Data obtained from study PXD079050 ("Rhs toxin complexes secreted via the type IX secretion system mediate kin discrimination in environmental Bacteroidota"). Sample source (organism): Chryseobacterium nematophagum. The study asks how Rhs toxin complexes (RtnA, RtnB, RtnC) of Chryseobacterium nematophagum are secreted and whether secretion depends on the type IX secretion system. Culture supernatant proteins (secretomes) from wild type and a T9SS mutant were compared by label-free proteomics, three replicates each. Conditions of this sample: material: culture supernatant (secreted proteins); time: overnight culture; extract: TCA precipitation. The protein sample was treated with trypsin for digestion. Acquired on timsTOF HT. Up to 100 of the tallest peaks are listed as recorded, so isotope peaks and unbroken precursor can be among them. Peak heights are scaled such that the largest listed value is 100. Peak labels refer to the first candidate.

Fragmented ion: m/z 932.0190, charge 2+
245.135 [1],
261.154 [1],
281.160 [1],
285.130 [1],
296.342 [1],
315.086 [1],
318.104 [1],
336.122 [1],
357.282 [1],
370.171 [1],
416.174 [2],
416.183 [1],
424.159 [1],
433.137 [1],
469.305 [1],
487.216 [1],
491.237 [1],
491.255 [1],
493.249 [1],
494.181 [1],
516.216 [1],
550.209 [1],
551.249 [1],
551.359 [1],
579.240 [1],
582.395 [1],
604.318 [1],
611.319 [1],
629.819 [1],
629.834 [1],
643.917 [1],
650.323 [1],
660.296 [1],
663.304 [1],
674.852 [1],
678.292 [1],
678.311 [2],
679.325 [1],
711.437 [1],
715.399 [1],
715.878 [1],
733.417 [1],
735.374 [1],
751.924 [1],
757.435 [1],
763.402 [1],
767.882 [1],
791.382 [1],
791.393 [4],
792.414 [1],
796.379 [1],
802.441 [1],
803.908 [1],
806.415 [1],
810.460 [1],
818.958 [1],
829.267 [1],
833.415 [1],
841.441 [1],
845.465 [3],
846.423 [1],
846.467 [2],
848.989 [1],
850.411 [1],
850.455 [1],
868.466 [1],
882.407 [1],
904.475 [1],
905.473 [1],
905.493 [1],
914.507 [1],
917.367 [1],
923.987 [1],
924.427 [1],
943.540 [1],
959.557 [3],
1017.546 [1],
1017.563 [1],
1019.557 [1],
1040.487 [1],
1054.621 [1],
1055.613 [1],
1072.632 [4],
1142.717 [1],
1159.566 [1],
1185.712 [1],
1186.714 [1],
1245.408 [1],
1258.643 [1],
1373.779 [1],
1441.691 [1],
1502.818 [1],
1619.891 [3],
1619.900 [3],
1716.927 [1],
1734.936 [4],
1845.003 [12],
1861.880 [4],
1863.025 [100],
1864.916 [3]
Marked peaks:
y2 +NK	261.154
y4 +ET	491.237
y5 +I	604.318
y8 +LNK	959.557
y9 +L	1072.632
y10 +I	1185.712
y14	1619.900
y14^2	810.460
y15 +D	1734.936
b4	416.174
b5 +Y	579.240
b6 +V	678.311
b7 +I	791.393
b8 +L	904.475
b9 +L	1017.563
b15	1716.927
y6-NH3	715.399
y9-H2O	1054.621
b6-H2O	660.296
b15-NH3^2	850.455
a5	551.249
a7	763.402
precursor	1863.025
b8 13C	905.473
y10 13C	1186.714
Ranked matches:
- KDGDYVILLNKIETNK (almost certain)
Chemical formula: C83H139N21O27; Matched intensity: 67%; Bond coverage: 12 of 15; Observed mass: 1862.023 Da